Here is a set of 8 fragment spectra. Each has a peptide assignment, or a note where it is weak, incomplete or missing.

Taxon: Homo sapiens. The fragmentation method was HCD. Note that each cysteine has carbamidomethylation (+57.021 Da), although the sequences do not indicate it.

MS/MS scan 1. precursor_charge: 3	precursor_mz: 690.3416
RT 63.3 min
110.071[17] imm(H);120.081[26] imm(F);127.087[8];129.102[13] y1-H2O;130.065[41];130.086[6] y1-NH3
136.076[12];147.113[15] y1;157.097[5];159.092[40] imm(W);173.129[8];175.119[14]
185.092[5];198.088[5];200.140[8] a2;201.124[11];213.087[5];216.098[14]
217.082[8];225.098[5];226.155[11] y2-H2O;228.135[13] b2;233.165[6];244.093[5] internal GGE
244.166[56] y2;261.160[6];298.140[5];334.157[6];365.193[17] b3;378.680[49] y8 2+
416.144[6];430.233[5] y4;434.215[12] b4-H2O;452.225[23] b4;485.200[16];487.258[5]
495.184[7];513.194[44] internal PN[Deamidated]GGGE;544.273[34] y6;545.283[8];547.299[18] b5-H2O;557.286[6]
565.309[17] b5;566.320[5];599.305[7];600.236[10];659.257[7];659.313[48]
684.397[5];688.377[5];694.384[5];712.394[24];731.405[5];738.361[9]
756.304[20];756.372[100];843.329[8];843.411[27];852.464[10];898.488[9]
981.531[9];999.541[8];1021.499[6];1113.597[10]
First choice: INHSIFWTNLSPN[Deamidated]GGGEPK
Probability: 98%

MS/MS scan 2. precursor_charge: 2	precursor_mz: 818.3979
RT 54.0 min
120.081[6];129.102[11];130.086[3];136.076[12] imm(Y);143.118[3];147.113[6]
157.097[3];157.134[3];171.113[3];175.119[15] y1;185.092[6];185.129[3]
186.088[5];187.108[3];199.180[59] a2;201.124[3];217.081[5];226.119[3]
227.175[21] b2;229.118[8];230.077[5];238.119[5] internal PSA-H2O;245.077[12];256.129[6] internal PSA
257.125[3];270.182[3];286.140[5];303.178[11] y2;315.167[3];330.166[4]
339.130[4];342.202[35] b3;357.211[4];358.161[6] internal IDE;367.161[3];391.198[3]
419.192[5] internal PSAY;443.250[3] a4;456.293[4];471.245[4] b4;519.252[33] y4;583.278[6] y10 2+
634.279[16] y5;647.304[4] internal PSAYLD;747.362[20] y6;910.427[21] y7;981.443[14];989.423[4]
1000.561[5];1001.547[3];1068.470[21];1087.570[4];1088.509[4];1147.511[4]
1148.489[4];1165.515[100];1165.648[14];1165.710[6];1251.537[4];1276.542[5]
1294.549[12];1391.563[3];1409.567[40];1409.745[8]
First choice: LIDEPSAYLDSEQR
Probability: 99%

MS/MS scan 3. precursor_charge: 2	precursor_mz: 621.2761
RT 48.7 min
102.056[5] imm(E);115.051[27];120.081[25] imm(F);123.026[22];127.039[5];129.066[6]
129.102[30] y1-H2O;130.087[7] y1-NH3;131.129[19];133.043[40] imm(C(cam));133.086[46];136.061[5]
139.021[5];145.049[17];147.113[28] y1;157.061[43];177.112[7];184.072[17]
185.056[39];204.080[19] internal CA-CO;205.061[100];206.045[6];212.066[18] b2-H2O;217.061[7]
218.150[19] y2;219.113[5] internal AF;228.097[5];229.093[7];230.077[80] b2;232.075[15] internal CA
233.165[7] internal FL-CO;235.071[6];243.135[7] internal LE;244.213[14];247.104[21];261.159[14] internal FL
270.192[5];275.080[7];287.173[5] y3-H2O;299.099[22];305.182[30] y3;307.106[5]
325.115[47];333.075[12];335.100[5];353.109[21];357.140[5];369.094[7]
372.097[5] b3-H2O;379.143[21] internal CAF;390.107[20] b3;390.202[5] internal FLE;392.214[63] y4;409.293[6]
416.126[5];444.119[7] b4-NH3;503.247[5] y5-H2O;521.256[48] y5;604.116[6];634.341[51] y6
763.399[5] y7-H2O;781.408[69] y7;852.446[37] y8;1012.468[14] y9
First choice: NN[Deamidated]CAFLESSAK
Probability: 75%
Not ruled out: N[Deamidated]NCAFLESSAK, 25%
Too few site-determining ions to place the modification firmly.

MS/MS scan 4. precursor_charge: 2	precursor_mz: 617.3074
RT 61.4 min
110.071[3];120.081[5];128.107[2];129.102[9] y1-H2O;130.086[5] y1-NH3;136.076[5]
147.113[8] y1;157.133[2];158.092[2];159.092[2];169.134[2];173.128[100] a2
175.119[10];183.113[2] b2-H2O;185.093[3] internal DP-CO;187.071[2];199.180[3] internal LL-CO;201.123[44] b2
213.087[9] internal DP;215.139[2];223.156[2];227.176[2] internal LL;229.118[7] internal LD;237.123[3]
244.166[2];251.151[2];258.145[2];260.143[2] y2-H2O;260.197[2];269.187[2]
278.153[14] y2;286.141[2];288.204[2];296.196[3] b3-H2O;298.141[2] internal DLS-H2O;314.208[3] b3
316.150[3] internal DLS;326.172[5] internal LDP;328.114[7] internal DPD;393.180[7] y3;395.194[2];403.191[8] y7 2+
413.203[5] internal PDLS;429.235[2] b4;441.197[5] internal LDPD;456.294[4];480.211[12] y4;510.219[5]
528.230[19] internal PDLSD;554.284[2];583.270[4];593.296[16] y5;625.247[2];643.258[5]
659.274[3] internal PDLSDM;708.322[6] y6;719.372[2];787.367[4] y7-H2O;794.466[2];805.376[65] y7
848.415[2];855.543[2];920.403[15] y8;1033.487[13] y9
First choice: SLLDPDLSDMK
Probability: 99%

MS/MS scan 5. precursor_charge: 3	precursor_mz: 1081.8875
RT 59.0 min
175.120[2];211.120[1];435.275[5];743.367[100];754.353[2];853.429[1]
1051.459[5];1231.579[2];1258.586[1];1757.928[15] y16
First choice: [Acetyl]-MDATQIAGLNCLRLMNETTAVALAYGIYK
Probability: 60%
Not ruled out: another sequence or form, 40%

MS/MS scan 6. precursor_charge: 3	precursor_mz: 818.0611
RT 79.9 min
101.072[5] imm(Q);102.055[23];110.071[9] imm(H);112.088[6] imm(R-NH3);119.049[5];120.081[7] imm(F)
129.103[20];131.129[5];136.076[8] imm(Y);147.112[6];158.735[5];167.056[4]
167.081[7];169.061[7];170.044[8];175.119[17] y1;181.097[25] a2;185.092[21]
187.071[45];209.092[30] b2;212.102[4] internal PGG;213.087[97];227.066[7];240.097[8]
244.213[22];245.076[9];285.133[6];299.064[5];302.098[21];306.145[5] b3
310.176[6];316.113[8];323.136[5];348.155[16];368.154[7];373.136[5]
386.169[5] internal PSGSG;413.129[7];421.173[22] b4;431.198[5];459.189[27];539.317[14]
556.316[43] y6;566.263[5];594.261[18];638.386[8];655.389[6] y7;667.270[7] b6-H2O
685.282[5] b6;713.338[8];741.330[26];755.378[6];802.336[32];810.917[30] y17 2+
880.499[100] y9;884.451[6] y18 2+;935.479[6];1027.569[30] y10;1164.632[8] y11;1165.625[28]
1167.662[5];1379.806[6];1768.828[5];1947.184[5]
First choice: [Gln->pyro-Glu]-QPPDYTFPSGSGAHFPQVPGGAVR
Probability: 90%

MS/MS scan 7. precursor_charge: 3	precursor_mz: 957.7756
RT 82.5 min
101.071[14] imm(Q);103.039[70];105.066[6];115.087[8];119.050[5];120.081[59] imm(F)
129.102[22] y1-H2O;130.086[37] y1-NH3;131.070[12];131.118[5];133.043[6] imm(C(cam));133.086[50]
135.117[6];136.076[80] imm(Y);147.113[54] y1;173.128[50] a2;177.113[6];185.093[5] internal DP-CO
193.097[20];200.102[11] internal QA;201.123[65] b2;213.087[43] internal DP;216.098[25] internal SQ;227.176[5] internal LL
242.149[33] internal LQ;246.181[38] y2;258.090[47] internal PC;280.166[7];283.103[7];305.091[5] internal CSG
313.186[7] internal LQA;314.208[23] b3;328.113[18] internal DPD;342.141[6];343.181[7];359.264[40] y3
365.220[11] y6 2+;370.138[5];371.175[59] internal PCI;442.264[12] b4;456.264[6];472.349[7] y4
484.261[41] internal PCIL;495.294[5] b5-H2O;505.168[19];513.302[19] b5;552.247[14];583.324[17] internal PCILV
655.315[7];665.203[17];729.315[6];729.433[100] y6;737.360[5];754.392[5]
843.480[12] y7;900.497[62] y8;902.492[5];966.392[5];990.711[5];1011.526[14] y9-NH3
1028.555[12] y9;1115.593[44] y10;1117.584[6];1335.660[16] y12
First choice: SLLQACSGMNDPDFGYSQGNPCILVK
Probability: 99%

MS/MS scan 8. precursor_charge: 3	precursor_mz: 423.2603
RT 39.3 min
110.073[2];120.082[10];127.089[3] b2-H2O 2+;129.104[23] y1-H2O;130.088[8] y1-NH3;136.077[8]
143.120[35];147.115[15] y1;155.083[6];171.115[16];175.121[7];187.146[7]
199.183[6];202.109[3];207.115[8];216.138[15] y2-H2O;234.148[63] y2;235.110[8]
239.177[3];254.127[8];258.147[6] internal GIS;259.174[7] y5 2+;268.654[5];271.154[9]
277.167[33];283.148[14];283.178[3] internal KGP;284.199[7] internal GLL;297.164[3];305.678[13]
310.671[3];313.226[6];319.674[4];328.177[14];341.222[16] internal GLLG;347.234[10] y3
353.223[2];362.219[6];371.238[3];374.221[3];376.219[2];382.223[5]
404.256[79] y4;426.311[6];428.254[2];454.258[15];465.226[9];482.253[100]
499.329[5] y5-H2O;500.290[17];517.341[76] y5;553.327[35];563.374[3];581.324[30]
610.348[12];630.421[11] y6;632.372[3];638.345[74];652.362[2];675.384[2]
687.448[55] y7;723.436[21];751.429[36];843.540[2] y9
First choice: [Carbamyl]-VKGPGVGLLGISK
Probability: 99%